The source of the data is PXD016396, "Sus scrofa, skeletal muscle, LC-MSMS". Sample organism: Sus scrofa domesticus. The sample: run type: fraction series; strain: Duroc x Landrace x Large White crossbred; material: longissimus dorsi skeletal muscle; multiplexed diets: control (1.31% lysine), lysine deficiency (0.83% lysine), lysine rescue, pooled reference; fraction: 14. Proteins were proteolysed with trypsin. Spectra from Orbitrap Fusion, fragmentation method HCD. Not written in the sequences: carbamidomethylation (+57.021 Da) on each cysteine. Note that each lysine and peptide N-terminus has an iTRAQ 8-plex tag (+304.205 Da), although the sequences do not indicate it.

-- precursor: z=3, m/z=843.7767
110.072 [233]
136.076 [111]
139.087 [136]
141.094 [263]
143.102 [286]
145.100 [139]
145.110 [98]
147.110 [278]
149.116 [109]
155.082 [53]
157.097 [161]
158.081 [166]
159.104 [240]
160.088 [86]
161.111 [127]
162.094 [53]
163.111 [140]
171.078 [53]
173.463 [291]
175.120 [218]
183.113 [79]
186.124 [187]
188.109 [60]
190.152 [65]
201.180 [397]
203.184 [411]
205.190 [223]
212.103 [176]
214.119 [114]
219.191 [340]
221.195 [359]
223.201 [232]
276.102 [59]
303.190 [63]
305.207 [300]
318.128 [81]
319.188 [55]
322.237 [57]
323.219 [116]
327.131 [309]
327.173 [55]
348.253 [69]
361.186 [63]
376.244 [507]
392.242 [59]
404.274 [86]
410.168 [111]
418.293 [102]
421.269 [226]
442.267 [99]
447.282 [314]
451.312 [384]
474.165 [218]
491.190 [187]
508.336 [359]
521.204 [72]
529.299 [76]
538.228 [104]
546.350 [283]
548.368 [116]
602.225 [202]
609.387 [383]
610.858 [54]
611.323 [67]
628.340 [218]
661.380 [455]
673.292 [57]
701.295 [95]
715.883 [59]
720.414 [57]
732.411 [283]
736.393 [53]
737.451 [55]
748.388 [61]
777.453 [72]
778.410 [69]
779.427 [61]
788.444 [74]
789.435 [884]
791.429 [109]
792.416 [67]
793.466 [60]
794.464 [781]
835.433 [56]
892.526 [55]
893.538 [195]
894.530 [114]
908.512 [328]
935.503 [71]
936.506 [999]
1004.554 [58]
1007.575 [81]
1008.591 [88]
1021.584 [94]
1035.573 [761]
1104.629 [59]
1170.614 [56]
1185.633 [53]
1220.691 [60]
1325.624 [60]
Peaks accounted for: 936.506 b7 | 789.435 b6 | 794.464 y5 | 1035.573 b8 | 376.244 b1 | 661.380 b4 | 451.312 y1 | 609.387 y3 | 508.336 y2 | 908.512 a7 | 447.282 b2 | 732.411 b5 | 546.350 b3 | 474.165 internal-PNDM(+15.99) | 893.538 y6 | 1021.584 y7 | 1007.575 a8 | 777.453 y5-NH3 | 348.253 a1 | 1104.629 y8-CH4SO | 1004.554 y7-NH3 | 720.414 y4-NH3 | 737.451 y4
Leading candidate: AAVDAGFVPNDM(+15.99)QVGQTGK, probability 99%
Modified residues: oxidation on M12 | Monoisotopic mass: 2528.3154 Da | Explained intensity: 43% | Backbone bonds with an ion: 15 of 18 | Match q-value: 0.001 | Precursor neutral mass: 2528.308 Da